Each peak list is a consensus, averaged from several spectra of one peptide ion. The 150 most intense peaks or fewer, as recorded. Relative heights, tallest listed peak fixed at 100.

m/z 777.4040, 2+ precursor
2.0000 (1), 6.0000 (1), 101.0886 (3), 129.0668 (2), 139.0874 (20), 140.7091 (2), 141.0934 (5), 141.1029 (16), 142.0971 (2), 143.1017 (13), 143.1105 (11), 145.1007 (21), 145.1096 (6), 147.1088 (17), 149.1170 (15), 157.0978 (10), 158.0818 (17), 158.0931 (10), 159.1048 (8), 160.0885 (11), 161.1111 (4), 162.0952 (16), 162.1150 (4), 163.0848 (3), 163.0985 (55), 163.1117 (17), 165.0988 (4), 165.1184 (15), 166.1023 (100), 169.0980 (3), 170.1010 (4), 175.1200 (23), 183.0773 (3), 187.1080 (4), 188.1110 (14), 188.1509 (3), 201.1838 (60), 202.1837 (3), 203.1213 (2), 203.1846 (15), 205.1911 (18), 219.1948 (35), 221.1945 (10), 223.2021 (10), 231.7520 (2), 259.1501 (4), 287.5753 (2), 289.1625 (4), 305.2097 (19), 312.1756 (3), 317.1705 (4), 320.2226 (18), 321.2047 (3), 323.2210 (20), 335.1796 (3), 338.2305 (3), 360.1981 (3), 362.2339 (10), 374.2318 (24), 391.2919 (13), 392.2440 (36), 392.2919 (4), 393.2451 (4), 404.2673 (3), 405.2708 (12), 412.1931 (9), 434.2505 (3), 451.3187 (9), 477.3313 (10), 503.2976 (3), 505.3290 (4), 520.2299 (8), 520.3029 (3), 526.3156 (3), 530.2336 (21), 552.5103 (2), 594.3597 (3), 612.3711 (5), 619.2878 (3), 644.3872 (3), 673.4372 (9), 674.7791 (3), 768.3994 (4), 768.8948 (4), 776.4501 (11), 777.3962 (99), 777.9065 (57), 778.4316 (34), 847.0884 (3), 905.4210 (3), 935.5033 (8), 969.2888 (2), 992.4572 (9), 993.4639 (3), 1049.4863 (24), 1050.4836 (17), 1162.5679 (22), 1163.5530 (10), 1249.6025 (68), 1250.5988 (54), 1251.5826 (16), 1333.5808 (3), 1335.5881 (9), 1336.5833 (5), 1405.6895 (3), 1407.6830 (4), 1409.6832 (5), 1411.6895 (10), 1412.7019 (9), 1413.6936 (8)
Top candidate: (itraq8)-SLGSQGTVC(cam)AGGR
Reliability: 0.99
Modified residues: an iTRAQ 8-plex tag on the N-terminus and carbamidomethylation on C9
Calculated monoisotopic mass: 1552.7934 Da
Protein match: Histidine--tRNA ligase (hisS, P60906)
Protein's organism: Escherichia coli
Residues whose order the peaks leave open: Q5-T7
Annotated peaks: y1 175.1200 | y3 289.1625 | y4 360.1981 | y5 520.2299 | y6 619.2878 | y9 905.4210 | y10 992.4572 | y11 1049.4863 | y12 1162.5679 | b1 392.2440 | b2 505.3290 | b7 935.5033 | y1-NH3 158.0931 | a2 477.3313 | p-H2O^2 768.3994 | p-NH3^2 768.8948 | p^2 777.3962 | tag ion 305.2097 | b1 M+1 393.2451 | p^2 M+1 777.9065 | y10 M+1 993.4639 | y11 M+1 1050.4836 | y12 M+1 1163.5530

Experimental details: Organism of origin: Escherichia coli. MS/MS fragmentation: HCD.